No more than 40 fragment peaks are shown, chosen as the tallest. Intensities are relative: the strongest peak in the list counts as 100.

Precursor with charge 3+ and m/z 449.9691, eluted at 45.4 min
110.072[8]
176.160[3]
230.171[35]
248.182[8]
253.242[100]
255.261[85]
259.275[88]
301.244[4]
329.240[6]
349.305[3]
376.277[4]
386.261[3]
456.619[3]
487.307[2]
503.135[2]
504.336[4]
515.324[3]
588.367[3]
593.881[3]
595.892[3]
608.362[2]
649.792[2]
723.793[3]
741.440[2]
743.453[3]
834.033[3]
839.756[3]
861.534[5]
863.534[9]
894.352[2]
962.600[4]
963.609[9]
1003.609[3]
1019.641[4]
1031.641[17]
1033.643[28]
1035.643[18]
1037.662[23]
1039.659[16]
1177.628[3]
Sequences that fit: {"[TMT6plex]-VGTK[TMT6plex]GAK[TMT6plex]": "90%"}
Mods: a TMT 6/10/11-plex tag on the N-terminus, a TMT 6/10/11-plex tag on K4 and a TMT 6/10/11-plex tag on K7
Chemical formula: C52[13C]12H113N12[15N]3O15
Share of listed intensity explained: 11%
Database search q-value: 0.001
Stretches of unproven order: G5-A6
Fragment ions: 376.277: y1, 504.336: y3, 329.240: b1, 386.261: b2, 487.307: b3, 301.244: a1, 230.171: whole tag

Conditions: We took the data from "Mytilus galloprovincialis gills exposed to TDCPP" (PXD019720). The origin of the sample is Mytilus galloprovincialis. Sample conditions: run type: fraction series; material: gills; mixed conditions: control, solvent control (acetone) and TDCPP 10 µg/L at 7 and 28 days; extract: high pH reversed-phase peptide fraction; fraction: fraction 8. The digestion used trypsin. The peptides were measured on LTQ Orbitrap Elite.